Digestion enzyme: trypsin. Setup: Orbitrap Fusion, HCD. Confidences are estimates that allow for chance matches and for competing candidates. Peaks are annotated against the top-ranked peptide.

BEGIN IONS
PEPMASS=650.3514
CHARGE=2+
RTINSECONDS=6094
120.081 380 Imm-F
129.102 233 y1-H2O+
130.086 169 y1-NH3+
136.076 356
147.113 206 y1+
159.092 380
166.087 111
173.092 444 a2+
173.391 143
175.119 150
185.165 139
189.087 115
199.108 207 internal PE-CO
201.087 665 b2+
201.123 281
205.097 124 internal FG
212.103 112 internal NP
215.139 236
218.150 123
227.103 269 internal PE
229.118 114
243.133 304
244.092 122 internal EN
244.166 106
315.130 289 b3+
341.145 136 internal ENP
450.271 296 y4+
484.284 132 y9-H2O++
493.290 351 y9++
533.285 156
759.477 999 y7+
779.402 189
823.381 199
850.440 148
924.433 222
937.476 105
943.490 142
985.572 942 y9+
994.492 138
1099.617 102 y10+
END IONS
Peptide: AENPEPLVFGVK
Confidence: 0.90
PTMs: none | Calculated monoisotopic mass: 1298.6871 Da | Explained intensity: 62% | Cleavages seen: 5 of 11 | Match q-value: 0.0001 | Order taken from the database: A1-E2, P4-E5, P6-V8, F9-V11